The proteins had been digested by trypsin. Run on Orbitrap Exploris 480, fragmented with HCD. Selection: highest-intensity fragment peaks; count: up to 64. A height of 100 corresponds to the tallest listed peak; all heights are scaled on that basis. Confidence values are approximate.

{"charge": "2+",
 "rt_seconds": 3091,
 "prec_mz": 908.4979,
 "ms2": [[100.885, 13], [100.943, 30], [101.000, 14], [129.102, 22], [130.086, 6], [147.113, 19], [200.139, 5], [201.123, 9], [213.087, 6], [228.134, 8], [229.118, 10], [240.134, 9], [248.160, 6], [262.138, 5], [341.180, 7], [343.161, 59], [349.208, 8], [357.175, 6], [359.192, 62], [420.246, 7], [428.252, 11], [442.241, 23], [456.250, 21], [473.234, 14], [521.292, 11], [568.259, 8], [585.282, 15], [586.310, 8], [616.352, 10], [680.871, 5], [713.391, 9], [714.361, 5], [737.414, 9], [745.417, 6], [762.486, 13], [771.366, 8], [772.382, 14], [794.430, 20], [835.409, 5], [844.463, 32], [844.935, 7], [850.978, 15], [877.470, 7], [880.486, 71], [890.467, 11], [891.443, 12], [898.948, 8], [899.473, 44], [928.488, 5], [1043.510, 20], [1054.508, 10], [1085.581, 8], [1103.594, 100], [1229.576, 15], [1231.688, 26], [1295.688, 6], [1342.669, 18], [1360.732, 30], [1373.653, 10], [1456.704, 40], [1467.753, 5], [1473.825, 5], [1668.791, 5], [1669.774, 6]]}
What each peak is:
147.113	y1
248.160	y2
349.208	y3
420.246	y4
521.292	y5
1103.594	y10
1231.688	y11
616.352	y11^2+
1360.732	y12
680.871	y12^2+
1473.825	y13
737.414	y13^2+
794.430	y14^2+
850.978	y15^2+
229.118	b2
343.161	b3
456.250	b4
585.282	b5
713.391	b6
1054.508	b9
1295.688	b11
1467.753	b13
129.102	y1-H2O
130.086	y1-NH3
1085.581	y10-H2O
568.259	b5-NH3
201.123	a2
428.252	a4
899.473	p-H2O^2+
200.139	internal LN-CO
228.134	internal LN
357.175	internal NIE
What it could be:
  DLNIEKPEDLKTATTK - 0.90
Mods: none
Matched intensity: 51%
Cleavages seen: 12 of 15